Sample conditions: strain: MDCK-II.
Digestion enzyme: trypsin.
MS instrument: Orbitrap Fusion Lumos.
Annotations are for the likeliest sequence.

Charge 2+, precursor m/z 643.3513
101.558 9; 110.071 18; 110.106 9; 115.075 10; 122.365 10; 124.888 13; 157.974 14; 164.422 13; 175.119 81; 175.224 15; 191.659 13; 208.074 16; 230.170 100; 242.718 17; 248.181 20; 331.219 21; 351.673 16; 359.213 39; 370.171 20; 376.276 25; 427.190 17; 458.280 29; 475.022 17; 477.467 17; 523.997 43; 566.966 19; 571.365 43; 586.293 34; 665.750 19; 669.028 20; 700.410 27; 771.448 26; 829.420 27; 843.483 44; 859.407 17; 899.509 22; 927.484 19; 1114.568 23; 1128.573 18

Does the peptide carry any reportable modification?
Reportable modification: yes; a TMT 6/10/11-plex tag on the N-terminus.

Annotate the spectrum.
175.119 = y1; 230.170 = whole tag; 331.219 = a1; 359.213 = b1; 370.171 = y3-NH3; 427.190 = y4-NH3; 458.280 = b2; 571.365 = b3; 586.293 = y6; 700.410 = b4; 771.448 = b5; 899.509 = b7; 927.484 = y9

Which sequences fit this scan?
(+229.16)-EVLEAAGPDR, very high

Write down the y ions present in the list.
y1, y6 and y9.

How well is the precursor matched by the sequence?
The m/z should be 643.3511 in theory, so the error is +0.3 ppm.

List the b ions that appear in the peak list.
b1, b2, b3, b4, b5 and b7.